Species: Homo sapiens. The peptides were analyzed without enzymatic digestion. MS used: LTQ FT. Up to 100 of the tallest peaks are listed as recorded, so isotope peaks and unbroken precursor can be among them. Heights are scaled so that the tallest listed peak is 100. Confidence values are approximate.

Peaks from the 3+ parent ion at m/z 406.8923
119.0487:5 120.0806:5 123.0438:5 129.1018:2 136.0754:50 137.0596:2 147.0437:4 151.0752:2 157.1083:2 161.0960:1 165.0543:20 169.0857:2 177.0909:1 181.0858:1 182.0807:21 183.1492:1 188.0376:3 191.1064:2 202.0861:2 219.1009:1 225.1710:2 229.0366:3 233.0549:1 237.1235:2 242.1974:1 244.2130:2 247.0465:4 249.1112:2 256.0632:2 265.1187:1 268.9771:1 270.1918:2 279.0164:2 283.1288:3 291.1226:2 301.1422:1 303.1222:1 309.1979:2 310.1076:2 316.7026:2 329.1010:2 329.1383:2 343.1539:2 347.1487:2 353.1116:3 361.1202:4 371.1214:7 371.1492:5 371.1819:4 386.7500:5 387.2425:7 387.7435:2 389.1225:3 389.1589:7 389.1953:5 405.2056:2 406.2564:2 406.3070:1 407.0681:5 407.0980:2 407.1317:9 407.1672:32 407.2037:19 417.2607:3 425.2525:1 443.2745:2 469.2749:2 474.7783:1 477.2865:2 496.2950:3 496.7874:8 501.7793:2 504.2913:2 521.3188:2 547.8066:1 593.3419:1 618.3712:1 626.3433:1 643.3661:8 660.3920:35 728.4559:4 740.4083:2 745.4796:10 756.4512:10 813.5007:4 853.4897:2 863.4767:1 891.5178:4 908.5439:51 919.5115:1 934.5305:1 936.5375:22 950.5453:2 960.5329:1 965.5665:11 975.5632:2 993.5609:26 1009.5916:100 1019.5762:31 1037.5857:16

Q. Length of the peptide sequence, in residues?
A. Length: 9 residues.

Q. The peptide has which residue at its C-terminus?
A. The residue is tyrosine (Y).

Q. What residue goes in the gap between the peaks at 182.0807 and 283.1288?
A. The peaks are 101.0481 apart, matching threonine (T) with residue mass 101.0477.

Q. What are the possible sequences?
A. RLFSRLYTY, 0.99

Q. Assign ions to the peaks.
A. 1009.5916 a8, 908.5439 a7, 136.0754 Y immonium, 660.3920 b5, 1019.5762 b8-H2O, 936.5375 b7, 182.0807 y1, 1037.5857 b8, 756.4512 b6-NH3, 643.3661 b5-NH3, 387.2425 b6++, 120.0806 F immonium, 283.1288 y2, 417.2607 b3, 504.2913 b4, 270.1918 b2, 387.7435 b6++ isotope, 919.5115 b7-NH3, 242.1974 a2, 265.1187 y2-H2O

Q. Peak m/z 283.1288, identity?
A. It is y2 at m/z 283.1288: the last 2 residues (TY), charge 1+.

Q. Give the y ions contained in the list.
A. y1 and y2.